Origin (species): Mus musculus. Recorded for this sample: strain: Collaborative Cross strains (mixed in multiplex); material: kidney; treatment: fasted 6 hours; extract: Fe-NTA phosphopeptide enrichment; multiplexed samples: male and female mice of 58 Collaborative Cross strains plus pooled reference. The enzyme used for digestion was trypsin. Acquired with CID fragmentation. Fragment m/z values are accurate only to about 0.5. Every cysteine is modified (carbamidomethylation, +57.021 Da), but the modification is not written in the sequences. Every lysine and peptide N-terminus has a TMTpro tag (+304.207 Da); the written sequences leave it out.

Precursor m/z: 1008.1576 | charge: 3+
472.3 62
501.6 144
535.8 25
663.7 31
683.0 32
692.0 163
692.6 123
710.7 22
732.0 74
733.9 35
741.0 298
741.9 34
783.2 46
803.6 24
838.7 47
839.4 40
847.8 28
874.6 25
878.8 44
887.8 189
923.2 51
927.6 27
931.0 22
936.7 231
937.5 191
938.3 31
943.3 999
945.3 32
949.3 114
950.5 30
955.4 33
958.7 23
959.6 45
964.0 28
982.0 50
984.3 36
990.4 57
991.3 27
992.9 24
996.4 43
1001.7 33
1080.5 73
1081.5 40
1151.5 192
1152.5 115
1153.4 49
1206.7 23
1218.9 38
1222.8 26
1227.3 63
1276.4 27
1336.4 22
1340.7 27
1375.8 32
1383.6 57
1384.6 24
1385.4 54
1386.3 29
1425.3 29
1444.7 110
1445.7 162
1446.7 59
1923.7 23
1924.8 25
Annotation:
472.3 → y4
1001.7 → y6 +PK
501.6 → y6(2+)
1383.6 → y9 +SQS(+79.97)
692.6 → y9(2+)
741.0 → y10(2+) +P
936.7 → y13(2+) +PLT(+79.97)
1080.5 → b7
1151.5 → b8 +A
535.8 → y7-98(2+)
692.0 → y10-98(2+)
923.2 → y14-98(2+)
949.3 → b6-18
1444.7 → b11-98
1923.7 → b15-98
1227.3 → b17-98(2+)
1375.8 → b20-98(2+)
887.8 → y12(2+) or y13-98(2+)
1081.5 → b7+i
1152.5 → b8+i
1384.6 → y9+i
1924.8 → b15-98+i
Assignment: TQESCGIAPLT(+79.97)PSQS(+79.97)PKPEAR
Conf.: 0.95
Modifications: phosphorylation on T11 and phosphorylation on S15 | Molecular formula: C110[13C]14H208N30[15N]4O46P2S | Monoisotopic mass: 3021.4529 Da | Bond coverage: 6 of 20 | Organism: Mus musculus | Order not fixed by the main ion series: T1-I7, P9-T11, S13-S15, P16-K17, P18-R21